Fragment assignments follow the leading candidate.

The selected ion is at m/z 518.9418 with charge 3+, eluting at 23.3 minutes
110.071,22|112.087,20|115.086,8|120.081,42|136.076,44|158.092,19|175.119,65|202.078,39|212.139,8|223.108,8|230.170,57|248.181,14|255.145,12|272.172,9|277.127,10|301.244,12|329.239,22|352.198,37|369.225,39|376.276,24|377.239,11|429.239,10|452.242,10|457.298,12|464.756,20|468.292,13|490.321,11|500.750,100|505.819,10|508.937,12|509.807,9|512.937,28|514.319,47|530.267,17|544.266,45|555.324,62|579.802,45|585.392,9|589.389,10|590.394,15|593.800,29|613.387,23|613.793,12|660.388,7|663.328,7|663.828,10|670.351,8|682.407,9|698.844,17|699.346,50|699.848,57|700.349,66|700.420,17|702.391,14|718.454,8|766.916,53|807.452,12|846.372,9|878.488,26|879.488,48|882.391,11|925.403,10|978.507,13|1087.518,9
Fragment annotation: 175.119 (y1); 272.172 (y2); 369.225 (y3); 468.292 (y4); 555.324 (y5); 613.793 (y11++); 329.239 (b1); 457.298 (b2); 514.319 (b3); 613.387 (b4); 700.420 (b5); 1087.518 (b8); 158.092 (y1-NH3); 255.145 (y2-NH3); 352.198 (y3-NH3); 925.403 (y8-NH3); 682.407 (b5-H2O); 301.244 (a1); 585.392 (a4); 512.937 (precursor-H2O+++); 112.087 (immonium R-NH3); 136.076 (immonium Y); 230.170 (whole tag)
Likeliest peptide: (+229.16)-VQGVSYDSVPPR + a sodium ion in place of a proton (+21.982 Da) (site open) 0.90
Neutral mass: 1553.804 Da

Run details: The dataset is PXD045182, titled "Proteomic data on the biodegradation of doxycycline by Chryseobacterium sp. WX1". The material is from Chryseobacterium sp. P567. Recorded for this sample: strain: WX1; material: cells; time: 24 h; medium: doxycycline degradation medium. Proteins were digested with trypsin. Run on Orbitrap Exploris 480, fragmented with HCD.